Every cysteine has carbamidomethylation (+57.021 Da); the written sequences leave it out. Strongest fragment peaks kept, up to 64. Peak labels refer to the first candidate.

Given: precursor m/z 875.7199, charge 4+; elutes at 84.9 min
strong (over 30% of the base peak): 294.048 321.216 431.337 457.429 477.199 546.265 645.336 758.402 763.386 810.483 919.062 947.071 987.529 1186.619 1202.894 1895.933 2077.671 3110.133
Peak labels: y5 546.265; y6 645.336; y7 758.402; y9 987.529
Candidates: {"SLIWNTDLVETLELQNLMINAVQTIVGAENR with an M+2 precursor": 0.45, "SLIWNTDLVETLELQNLMIN[Deamidated]AVQTIVGAENR with an M+1 precursor": 0.05}
Either deamidation, or the instrument picked a heavier isotope.

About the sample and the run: Proteolytic enzyme: trypsin. Instrument: Q Exactive HF.